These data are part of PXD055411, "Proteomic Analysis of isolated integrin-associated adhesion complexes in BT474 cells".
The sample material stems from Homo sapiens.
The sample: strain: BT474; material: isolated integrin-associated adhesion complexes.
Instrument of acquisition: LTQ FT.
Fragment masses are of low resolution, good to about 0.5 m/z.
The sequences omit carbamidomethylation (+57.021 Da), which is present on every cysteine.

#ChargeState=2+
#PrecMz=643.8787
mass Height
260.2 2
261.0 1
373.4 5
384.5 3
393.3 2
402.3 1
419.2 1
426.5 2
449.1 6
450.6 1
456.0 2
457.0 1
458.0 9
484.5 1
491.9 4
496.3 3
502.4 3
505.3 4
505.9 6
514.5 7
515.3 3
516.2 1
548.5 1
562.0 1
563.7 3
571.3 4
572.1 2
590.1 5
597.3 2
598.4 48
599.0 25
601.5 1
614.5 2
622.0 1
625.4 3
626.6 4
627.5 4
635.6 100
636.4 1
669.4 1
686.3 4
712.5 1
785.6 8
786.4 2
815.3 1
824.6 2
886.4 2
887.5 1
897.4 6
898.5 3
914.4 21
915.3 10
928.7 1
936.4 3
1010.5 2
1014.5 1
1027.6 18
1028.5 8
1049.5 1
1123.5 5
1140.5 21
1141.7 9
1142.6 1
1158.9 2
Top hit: YIKWPLLP[+15.9949]P[+15.9949]K [outside chance] or YIKPWLLP[+15.9949]P[+15.9949]K [outside chance]
Two adjacent residues could be the other way round.
Neutral mass: 1285.743 Da
Ions assigned (best match):
- 458.0: b7++
- 599.0: y5
- 897.4: b7-NH3
- 898.5: b7-NH3 13C
- 914.4: b7
- 915.3: b7 13C
- 1027.6: b8
- 1028.5: b8 13C
- 1140.5: b9
- 1141.7: b9 13C